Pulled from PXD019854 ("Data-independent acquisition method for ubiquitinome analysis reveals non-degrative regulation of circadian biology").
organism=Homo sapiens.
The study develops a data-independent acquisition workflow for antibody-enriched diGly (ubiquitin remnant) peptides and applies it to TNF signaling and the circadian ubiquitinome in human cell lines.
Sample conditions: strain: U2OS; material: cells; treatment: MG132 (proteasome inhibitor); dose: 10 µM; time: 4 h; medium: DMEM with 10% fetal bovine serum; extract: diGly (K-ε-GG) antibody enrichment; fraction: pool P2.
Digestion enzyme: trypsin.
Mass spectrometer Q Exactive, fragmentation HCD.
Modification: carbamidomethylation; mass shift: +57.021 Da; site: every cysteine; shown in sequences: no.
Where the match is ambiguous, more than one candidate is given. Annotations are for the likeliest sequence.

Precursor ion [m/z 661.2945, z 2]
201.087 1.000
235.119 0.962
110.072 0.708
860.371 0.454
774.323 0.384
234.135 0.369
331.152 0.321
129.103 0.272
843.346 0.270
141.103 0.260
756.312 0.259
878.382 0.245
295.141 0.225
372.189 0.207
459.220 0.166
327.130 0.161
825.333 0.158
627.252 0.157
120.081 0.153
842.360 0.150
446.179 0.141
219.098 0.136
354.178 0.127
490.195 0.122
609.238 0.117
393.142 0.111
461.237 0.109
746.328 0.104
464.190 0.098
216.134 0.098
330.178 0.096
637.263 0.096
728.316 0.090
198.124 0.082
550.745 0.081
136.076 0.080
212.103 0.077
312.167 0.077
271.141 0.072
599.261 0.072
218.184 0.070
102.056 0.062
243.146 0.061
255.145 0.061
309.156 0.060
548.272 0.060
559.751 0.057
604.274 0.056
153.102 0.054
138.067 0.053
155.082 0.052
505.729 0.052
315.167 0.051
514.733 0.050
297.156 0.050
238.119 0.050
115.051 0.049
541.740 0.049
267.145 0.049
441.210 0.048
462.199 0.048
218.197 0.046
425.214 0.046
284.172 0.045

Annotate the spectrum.
102.06 → immonium E
110.07 → immonium H
120.08 → immonium F
136.08 → immonium Y
201.09 → y2-H2O
212.10 → internal PN
219.10 → y2
235.12 → b2
312.17 → internal SK[GG]-H2O
327.13 → internal PND
330.18 → internal SK[GG]
331.15 → b3-H2O
354.18 → internal K[GG]E-H2O
372.19 → internal K[GG]E
393.14 → internal NDY
441.21 → internal SK[GG]E-H2O
446.18 → b4-H2O
459.22 → internal SK[GG]E
461.24 → y3
464.19 → b4
490.20 → internal PNDY
548.27 → y4
599.26 → a5
609.24 → b5-H2O
627.25 → b5
637.26 → internal PNDYF
746.33 → a6
756.31 → b6-H2O
774.32 → b6
843.35 → b7-H2O

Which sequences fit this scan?
HPNDYFSK[GG]EA
Est. probability: 99%

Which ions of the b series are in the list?
b2, b4, b5 and b6.

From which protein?
[Pyruvate dehydrogenase [acetyl-transferring]]-phosphatase 1, mitochondrial (PDP1, Q9P0J1), residues 195 to 204.

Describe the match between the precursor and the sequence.
Taking 661.2940 as the calculated m/z, the error equals +0.7 ppm.

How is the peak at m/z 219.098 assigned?
The ion observed at m/z 219.098 is y2. It represents the last 2 residues (EA), charge 1+.